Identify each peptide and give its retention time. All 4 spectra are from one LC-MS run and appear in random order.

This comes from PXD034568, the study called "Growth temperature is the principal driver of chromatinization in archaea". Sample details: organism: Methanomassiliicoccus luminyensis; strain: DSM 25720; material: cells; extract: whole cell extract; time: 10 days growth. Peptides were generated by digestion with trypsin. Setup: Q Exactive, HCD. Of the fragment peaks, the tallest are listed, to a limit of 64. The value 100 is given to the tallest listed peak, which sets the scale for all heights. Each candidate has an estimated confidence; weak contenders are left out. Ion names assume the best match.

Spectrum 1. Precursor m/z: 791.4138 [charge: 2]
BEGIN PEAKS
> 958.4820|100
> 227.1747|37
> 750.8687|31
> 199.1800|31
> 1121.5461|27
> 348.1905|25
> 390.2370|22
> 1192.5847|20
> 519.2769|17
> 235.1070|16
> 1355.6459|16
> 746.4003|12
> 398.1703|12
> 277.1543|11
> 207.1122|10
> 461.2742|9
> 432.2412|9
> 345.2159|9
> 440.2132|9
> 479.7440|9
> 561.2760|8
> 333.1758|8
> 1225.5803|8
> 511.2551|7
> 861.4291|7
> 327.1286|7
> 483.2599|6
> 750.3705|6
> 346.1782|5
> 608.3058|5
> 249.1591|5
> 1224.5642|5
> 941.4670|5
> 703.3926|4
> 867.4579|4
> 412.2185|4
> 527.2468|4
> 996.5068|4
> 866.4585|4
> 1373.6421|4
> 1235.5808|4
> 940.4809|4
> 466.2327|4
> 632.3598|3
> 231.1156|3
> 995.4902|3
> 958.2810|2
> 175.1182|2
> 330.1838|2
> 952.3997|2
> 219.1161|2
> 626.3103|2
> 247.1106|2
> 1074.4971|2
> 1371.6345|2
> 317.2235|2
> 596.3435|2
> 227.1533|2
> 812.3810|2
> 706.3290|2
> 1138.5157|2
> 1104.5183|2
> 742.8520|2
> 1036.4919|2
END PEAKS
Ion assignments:
- y3 +GEK, 333.18
- y4 +V, 432.24
- y5 +S, 519.28
- y6 +L, 632.36
- y7 +N, 746.40
- y8 +D, 861.43
- y9 +P, 958.48
- y9++, 479.74
- y10 +Y, 1121.55
- y10++, 561.28
- y11 +A, 1192.58
- y12 +Y, 1355.65
- b2 +IL, 227.17
- b3 +Y, 390.24
- b4 +A, 461.27
- y10-NH3, 1104.52
- a2, 199.18
- internal-YA-CO, 207.11
- internal-YA, 235.11
- internal-LY-CO, 249.16
- internal-LY, 277.15
- internal-PDN, 327.13
- internal-LYA, 348.19
- internal-YAY, 398.17
- internal-PDNL, 440.21
- internal-LYAY, 511.26
- internal-PDNLS, 527.25
- internal-PDNLSV, 626.31
Candidates:
- ILYAYPDNLSVGEK - 0.99
RT: 104.7 min

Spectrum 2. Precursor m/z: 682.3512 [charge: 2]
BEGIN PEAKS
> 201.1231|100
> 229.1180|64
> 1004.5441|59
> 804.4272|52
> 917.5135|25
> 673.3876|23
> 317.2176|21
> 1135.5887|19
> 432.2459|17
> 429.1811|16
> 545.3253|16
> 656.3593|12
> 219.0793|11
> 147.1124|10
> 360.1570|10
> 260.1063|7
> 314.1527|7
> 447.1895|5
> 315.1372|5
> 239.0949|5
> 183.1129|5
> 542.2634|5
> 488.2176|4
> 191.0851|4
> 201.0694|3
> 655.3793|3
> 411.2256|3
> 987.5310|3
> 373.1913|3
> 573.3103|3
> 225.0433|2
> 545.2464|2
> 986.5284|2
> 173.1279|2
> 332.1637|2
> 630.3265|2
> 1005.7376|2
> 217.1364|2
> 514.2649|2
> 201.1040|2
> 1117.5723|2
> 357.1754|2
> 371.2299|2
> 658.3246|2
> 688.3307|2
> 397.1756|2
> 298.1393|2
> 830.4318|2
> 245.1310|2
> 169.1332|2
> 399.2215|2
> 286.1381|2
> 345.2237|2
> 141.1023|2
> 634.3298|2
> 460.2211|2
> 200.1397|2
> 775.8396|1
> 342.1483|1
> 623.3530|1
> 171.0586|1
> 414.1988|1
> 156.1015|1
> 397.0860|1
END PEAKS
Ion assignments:
- y1 +K, 147.11
- y3 +GI, 317.22
- y4 +D, 432.25
- y5 +L, 545.33
- y6 +Q, 673.39
- y7 +M, 804.43
- y8 +L, 917.51
- y9 +S, 1004.54
- y10 +M, 1135.59
- b2 +DL, 229.12
- b3 +M, 360.16
- b4 +S, 447.19
- y6-H2O, 655.38
- y6-NH3, 656.36
- y9-H2O, 986.53
- y10-H2O, 1117.57
- b3-H2O, 342.15
- b4-H2O, 429.18
- b5-H2O, 542.26
- a2, 201.12
- a3, 332.16
- internal-MS-CO, 191.09
- internal-MS-H2O, 201.07
- internal-LM-CO, 217.14
- internal-MS, 219.08
- internal-LM, 245.13
- internal-MQ, 260.11
- internal-LDG, 286.14
- internal-QLD, 357.18
- internal-LMQ, 373.19
- internal-LDGI, 399.22
- internal-QLDG, 414.20
- internal-SLMQ, 460.22
- internal-MQLD, 488.22
- y9-H2O 13C, 987.53
Candidates:
- DLMSLMQLDGIK - 0.99
RT: 136.5 min

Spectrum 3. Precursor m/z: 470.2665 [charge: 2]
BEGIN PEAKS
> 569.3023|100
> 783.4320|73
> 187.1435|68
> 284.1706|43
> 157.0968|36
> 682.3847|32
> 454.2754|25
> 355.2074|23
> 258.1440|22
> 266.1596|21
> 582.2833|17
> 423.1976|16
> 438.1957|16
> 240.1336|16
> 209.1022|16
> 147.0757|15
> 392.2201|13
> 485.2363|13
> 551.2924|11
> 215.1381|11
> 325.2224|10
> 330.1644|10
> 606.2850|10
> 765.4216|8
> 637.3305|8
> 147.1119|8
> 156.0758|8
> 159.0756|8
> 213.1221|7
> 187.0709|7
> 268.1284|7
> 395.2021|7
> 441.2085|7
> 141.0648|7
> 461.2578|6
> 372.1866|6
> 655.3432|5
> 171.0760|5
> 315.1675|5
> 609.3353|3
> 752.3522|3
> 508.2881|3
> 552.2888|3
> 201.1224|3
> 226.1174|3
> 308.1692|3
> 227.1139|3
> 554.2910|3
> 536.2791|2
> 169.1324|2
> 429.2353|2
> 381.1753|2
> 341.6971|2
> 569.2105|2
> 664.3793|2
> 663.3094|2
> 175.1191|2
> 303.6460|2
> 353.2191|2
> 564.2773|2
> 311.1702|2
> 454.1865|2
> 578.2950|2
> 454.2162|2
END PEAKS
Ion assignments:
- y1 +K, 147.11
- y2 +H, 284.17
- y3 +A, 355.21
- y4 +V, 454.28
- y5 +D, 569.30
- y6 +I, 682.38
- y6++, 341.70
- y7 +T, 783.43
- y7++, 392.22
- b2 +GV, 157.10
- b3 +T, 258.14
- y2-H2O, 266.16
- y5-H2O, 551.29
- y6-H2O, 664.38
- y7-H2O, 765.42
- b3-H2O, 240.13
- b4-H2O, 353.22
- prec-H2O++, 461.26
- internal-TI-CO, 187.14
- internal-VT, 201.12
- internal-AH, 209.10
- internal-TI, 215.14
- internal-VAH, 308.17
- internal-TID, 330.16
- internal-DVAH, 423.20
- internal-VTID, 429.24
Candidates:
- GVTIDVAHK - 0.99
RT: 47.1 min

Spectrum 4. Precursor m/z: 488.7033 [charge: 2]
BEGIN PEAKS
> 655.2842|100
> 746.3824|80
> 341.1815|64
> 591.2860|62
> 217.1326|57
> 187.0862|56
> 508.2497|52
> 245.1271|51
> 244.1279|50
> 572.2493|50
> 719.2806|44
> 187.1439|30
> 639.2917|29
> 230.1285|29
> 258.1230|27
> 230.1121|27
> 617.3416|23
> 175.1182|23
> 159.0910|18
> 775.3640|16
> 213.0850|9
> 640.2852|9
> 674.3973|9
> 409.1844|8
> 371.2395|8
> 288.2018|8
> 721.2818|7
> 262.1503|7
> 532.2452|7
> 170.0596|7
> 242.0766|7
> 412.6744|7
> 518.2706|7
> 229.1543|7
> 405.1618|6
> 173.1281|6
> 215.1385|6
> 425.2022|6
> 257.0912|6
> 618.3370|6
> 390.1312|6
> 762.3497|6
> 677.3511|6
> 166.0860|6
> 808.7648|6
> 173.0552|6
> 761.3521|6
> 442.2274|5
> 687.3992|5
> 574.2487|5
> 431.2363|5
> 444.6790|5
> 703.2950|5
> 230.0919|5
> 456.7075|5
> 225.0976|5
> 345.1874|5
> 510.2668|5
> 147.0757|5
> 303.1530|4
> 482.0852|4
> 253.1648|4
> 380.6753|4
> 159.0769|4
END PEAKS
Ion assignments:
- y1 +R, 175.12
- y2 +S, 262.15
- y3 +M[+15.9949], 409.18
- y4 +Y, 572.25
- y5 +M[+15.9949], 719.28
- b2 +AW, 258.12
- b3 +M[+15.9949], 405.16
- y2-NH3, 245.13
- y3-CH4SO, 345.19
- y4-CH4SO, 508.25
- y5-CH4SO, 655.28
- a2, 230.13
- prec-CH4SO++, 456.71
- immonium W, 159.09
Candidates:
- AWM[+15.9949]YM[+15.9949]SR - 0.98
RT: 56.1 min